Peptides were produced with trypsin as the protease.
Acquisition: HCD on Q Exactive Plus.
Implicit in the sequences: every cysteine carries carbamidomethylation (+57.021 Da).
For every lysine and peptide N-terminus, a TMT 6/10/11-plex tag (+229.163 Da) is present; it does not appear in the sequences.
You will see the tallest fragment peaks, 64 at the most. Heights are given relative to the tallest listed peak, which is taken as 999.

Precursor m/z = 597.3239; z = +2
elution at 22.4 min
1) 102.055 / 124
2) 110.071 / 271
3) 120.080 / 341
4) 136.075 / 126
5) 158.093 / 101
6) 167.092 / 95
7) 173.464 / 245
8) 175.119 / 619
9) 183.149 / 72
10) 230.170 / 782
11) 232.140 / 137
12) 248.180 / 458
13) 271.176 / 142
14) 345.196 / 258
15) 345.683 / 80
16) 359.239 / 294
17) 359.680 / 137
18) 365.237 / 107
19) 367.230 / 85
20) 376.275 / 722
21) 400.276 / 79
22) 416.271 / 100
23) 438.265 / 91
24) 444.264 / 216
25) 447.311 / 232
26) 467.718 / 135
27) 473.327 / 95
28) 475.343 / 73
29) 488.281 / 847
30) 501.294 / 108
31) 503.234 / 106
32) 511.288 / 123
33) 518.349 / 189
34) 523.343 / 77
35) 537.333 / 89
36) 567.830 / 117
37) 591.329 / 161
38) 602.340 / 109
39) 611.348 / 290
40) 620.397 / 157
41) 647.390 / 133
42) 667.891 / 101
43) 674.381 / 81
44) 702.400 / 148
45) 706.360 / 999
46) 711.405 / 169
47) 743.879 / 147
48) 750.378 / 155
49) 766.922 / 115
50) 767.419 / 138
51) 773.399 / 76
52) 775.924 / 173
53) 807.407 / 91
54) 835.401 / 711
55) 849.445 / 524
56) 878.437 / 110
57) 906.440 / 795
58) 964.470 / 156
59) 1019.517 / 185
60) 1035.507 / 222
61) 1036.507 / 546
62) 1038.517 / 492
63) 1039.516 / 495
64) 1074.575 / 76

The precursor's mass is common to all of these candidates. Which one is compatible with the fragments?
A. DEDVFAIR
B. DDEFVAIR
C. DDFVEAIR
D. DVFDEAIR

DVFDEAIR, labeled D.

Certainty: 0.90
Peak annotations: 175.119 (y1), 359.239 (y3), 488.281 (y4), 750.378 (y6), 849.445 (y7), 345.196 (b1), 444.264 (b2), 591.329 (b3), 706.360 (b4), 835.401 (b5), 906.440 (b6), 1019.517 (b7), 158.093 (y1-17), 271.176 (y2-17), 416.271 (a2), 807.407 (a5), 102.055 (imm(E)), 120.080 (imm(F)), 230.170 (cleaved tag)